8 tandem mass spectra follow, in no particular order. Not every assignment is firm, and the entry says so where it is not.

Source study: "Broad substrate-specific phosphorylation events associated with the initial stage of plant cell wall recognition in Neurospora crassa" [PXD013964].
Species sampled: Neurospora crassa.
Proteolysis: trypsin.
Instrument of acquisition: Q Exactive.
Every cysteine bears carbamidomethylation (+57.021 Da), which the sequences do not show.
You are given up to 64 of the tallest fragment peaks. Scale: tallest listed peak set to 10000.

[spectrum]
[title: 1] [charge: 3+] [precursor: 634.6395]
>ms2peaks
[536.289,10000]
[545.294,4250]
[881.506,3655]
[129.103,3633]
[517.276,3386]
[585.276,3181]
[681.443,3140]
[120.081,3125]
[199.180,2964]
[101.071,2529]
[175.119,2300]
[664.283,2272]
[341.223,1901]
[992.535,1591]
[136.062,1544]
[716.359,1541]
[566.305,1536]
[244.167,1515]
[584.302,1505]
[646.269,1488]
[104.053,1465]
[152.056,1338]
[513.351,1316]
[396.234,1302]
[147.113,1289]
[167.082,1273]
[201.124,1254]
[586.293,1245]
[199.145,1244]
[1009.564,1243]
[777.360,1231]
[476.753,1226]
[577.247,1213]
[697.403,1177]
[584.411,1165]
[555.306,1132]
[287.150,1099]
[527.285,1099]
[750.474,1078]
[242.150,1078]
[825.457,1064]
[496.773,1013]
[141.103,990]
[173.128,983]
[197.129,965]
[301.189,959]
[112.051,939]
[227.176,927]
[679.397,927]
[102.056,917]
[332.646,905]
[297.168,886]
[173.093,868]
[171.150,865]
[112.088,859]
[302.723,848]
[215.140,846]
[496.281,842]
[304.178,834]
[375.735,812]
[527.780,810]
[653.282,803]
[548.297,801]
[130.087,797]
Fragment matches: 147.11 [y1 +K]; 244.17 [y2 +P]; 513.35 [y4 +LR]; 681.44 [y6 +PA]; 341.22 [y6++]; 129.10 [y1-H2O]; 130.09 [y1-NH3]; 750.47 [y7-H3PO4]; 375.74 [y7-H3PO4++]; 881.51 [y8-H3PO4]; 1009.56 [y9-H3PO4]; 297.17 [b3-H3PO4]; 396.23 [b4-H3PO4]; 577.25 [b5-H2O]; 664.28 [b6-H2O]; 332.65 [b6-H2O++]; 697.40 [b7-H3PO4]; 777.36 [b7-H2O]; 825.46 [b8-H3PO4]; 101.07 [immonium Q]; 104.05 [immonium M]; 112.09 [immonium R-NH3]
Best candidate: RAS(ph)VTSIQMS(ph)PALRPK
Estimated probability: 95%

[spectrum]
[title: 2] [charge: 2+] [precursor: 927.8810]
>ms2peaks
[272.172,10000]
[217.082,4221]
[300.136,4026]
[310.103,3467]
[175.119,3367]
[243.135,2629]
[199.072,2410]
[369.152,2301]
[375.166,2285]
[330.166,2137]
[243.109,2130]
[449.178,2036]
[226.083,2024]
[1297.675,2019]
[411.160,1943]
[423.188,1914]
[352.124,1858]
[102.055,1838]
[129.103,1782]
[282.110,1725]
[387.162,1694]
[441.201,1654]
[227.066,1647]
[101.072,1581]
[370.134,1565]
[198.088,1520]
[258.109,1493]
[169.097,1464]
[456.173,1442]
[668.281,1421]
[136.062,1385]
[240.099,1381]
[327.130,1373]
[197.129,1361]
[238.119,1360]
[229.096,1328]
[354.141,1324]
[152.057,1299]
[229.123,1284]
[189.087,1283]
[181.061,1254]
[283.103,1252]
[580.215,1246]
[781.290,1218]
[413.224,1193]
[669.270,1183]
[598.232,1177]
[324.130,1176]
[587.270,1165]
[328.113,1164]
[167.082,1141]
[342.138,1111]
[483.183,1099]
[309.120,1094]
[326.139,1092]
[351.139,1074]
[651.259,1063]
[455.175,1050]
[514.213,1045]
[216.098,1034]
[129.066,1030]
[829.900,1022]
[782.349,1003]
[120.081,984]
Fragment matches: 243.11 [b2 +QN]; 300.14 [b3 +G]; 387.16 [b4 +S]; 243.14 [y2-H2O]; 330.17 [y3-H3PO4]; 587.27 [y6-H3PO4]; 781.29 [y7-H2O]; 226.08 [b2-NH3]; 283.10 [b3-NH3]; 369.15 [b4-H2O]; 370.13 [b4-NH3]; 598.23 [b6-NH3]; 668.28 [b7-H2O]; 669.27 [b7-NH3]; 782.35 [b8-NH3]; 101.07 [a1]; 240.10 [internal GAE-H2O]; 258.11 [internal GAE]; 413.22 [internal PMAI]; 102.06 [immonium E]
Best candidate: QNGSPMAIEQNGAES(ph)EL
Estimated probability: 90%

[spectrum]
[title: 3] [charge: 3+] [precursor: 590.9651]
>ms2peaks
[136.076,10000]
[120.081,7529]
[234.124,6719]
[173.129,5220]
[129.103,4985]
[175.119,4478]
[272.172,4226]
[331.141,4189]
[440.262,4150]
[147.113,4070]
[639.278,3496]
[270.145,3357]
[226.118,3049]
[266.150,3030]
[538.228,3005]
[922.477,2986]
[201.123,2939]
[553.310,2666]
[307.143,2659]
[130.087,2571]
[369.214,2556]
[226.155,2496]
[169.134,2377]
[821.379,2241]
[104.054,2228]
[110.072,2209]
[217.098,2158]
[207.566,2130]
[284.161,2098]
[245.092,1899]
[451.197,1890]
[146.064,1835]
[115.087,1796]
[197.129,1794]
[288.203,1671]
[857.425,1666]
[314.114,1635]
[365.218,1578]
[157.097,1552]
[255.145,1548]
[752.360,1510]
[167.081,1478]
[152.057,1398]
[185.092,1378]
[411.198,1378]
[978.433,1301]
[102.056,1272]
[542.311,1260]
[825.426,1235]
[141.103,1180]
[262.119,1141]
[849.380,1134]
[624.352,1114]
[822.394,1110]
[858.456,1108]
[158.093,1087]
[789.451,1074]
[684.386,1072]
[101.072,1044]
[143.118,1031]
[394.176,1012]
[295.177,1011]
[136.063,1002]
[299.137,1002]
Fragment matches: 147.11 [y1 +K]; 553.31 [y5]; 624.35 [y6 +A]; 825.43 [y8 +SN]; 922.48 [y9 +P]; 201.12 [b2 +TV]; 129.10 [y1-H2O]; 130.09 [y1-NH3]; 270.15 [b3-H3PO4]; 369.21 [b4-H3PO4]; 173.13 [a2]; 266.15 [internal PVS-H2O]; 284.16 [internal PVS]; 299.14 [internal PSN]; 110.07 [immonium H]
Best candidate: TVS(ph)VPVSVPSNAPAHTK
Estimated probability: 75%
Could also be: TVSVPVS(ph)VPSNAPAHTK, probability 20%
Too few site-determining ions to place the modification firmly.

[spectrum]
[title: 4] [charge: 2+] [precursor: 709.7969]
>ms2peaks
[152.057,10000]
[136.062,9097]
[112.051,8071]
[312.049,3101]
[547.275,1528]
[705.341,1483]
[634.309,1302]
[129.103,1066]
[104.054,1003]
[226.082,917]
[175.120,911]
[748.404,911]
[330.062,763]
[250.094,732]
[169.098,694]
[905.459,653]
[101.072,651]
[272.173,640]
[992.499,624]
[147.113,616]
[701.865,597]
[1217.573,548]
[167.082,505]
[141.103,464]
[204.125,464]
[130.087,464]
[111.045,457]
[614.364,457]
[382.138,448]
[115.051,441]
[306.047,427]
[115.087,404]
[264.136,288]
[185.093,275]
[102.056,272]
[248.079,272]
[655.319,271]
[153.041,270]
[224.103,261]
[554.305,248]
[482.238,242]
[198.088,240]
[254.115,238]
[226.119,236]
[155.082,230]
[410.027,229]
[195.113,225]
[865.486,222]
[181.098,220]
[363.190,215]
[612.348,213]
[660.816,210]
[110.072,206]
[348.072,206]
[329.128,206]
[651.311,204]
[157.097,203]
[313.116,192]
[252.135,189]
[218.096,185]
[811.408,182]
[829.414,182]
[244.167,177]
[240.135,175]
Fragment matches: 147.11 [y1 +K]; 363.19 [y3 +SE]; 547.28 [y5 +PS]; 634.31 [y6 +S]; 705.34 [y7 +A]; 905.46 [y9 +SI]; 992.50 [y10 +S]; 129.10 [y1-H2O]; 130.09 [y1-NH3]; 329.13 [b3-H3PO4]; 660.82 [parent-H3PO4++]; 101.07 [immonium Q]; 102.06 [immonium E]; 104.05 [immonium M]
Best candidate: MS(ph)QSSIASPSSEK
Estimated probability: 85%
Could also be: MSQS(ph)SIASPSSEK, probability 5%
Too few site-determining ions to place the modification firmly.

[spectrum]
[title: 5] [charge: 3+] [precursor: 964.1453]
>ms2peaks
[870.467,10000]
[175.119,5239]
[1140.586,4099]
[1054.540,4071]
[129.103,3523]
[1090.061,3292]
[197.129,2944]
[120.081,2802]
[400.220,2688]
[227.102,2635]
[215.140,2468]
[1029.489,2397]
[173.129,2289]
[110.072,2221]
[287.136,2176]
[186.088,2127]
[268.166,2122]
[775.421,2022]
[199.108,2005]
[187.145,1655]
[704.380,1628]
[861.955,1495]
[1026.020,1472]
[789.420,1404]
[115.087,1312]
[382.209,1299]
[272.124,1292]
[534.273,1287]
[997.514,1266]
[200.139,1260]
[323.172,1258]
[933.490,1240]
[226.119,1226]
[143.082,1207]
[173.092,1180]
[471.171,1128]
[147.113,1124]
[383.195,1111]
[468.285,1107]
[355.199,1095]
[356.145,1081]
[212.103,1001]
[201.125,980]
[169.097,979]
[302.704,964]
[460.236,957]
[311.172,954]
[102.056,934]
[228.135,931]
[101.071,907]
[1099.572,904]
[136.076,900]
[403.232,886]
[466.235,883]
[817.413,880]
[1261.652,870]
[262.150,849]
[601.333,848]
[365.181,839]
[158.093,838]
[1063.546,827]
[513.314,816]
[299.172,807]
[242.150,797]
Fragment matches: 175.12 [y1 +R]; 1261.65 [y11]; 870.47 [y15++]; 215.14 [b2 +LT]; 400.22 [b4 +AN]; 158.09 [y1-NH3]; 355.20 [y6-NH3++]; 861.96 [y15-NH3++]; 933.49 [y17-H3PO4++]; 997.51 [y19-H3PO4++]; 1026.02 [y20-H3PO4++]; 1054.54 [y21-H3PO4++]; 1090.06 [y22-H3PO4++]; 1140.59 [y23-H3PO4++]; 197.13 [b2-H2O]; 268.17 [b3-H2O]; 382.21 [b4-H2O]; 383.20 [b4-NH3]; 187.15 [a2]; 173.09 [internal TA]; 173.13 [internal IS-CO]; 186.09 [internal AN]; 200.14 [internal NL-CO]; 201.13 [internal IS]; 226.12 [internal QP]; 228.14 [internal NL]; 287.14 [internal TAN]; 299.17 [internal ANL]; 101.07 [immonium Q]; 110.07 [immonium H]; 136.08 [immonium Y]
Best candidate: LTANLTAGGGAGS(ph)PPRQPYSTSTISLHR
Estimated probability: 90%

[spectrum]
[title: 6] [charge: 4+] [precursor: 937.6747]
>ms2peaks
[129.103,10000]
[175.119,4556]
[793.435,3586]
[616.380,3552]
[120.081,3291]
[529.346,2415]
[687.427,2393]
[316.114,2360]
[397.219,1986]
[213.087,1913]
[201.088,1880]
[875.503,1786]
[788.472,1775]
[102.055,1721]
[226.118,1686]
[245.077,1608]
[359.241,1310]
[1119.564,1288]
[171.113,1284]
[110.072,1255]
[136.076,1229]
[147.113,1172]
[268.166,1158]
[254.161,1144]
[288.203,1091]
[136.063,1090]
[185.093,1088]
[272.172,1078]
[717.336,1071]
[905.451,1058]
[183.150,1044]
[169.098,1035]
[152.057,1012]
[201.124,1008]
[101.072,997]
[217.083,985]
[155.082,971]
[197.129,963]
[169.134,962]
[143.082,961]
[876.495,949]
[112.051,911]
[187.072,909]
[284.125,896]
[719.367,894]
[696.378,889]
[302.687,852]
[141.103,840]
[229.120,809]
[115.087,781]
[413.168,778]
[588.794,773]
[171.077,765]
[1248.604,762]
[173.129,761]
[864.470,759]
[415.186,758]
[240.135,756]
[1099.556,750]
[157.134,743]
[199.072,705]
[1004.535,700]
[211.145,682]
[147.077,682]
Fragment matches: 175.12 [y1 +R]; 288.20 [y2 +L]; 359.24 [y3 +A]; 529.35 [y5 +GL]; 616.38 [y6 +S]; 788.47 [y8 +TA]; 875.50 [y9 +S]; 1004.54 [y10 +E]; 1119.56 [y11 +D]; 1248.60 [y12 +E]; 719.37 [b14++]; 197.13 [b4-NH3++]; 157.13 [a2]; 268.17 [internal PVA]; 284.13 [internal APD]; 316.11 [internal DAE]; 413.17 [internal PDAE]; 102.06 [immonium E]
Best candidate: ALKPDSEDDAKPVAPDDT(ph)PDAEAAEDESTASGLALR
Estimated probability: 75%
Could also be: ALKPDS(ph)EDDAKPVAPDDTPDAEAAEDESTASGLALR, probability 15%
Too few site-determining ions to place the modification firmly.

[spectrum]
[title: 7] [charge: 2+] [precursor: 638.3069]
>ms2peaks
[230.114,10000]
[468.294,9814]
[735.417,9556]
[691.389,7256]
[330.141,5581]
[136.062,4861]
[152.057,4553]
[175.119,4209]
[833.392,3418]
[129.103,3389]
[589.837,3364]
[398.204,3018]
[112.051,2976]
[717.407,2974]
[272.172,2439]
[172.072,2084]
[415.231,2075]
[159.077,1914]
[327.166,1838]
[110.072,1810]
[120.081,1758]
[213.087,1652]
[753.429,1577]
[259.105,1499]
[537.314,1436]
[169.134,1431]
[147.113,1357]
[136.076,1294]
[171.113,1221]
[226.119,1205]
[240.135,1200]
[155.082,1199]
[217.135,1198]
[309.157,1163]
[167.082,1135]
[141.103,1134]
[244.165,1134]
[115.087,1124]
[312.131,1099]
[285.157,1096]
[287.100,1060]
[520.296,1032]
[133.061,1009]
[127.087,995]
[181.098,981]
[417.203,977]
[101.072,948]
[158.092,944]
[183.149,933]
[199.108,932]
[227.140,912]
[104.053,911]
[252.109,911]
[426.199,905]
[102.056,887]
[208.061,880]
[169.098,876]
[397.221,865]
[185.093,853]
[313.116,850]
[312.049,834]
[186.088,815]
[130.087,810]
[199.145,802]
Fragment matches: 175.12 [y1 +R]; 468.29 [y4 +PPV]; 833.39 [y7 +PTS(ph)]; 417.20 [y7++]; 159.08 [b2 +AS]; 330.14 [b4 +NG]; 158.09 [y1-NH3]; 537.31 [y5-H3PO4]; 735.42 [y7-H3PO4]; 312.13 [b4-H2O]; 313.12 [b4-NH3]; 426.20 [b5-NH3]; 259.11 [internal SNG]; 285.16 [internal NGI]
Best candidate: ASNGIPTS(ph)PPVR
Estimated probability: 95%

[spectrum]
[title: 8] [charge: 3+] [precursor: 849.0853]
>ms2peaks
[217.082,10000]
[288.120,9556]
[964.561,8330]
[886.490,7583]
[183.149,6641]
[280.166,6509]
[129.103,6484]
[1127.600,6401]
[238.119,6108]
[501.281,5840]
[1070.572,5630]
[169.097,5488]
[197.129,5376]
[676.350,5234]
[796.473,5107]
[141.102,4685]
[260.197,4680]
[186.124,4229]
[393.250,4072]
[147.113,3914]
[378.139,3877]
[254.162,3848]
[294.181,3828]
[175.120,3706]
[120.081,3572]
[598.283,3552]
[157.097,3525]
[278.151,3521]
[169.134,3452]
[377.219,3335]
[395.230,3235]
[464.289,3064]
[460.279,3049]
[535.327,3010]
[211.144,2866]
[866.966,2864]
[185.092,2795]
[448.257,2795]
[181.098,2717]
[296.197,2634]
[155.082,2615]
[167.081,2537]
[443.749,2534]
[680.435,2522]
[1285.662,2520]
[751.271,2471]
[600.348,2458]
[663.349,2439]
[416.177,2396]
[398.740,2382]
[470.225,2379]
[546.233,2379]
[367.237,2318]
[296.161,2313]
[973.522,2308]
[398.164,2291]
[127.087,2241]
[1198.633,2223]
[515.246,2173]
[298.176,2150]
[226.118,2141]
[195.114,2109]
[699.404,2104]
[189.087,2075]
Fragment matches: 147.11 [y1 +K]; 260.20 [y2 +L]; 460.28 [y4 +AE]; 676.35 [y6 +SE]; 886.49 [y8 +PI]; 443.75 [y8++]; 973.52 [y9 +S]; 1070.57 [y10 +P]; 1127.60 [y11 +G]; 1198.63 [y12 +A]; 1285.66 [y13 +S]; 217.08 [b2 +TD]; 288.12 [b3 +A]; 416.18 [b5 +AG]; 515.25 [b6 +V]; 129.10 [y1-H2O]; 866.97 [y18-H3PO4++]; 398.16 [b5-H2O]; 189.09 [a2]; 226.12 [internal AGP]; 280.17 [internal SLP-H2O]; 298.18 [internal SLP]; 395.23 [internal PSPI]; 546.23 [internal PIS(ph)PA]
Best candidate: TDAAGVSLPIS(ph)PASAGPSPISEAELK
Estimated probability: 95%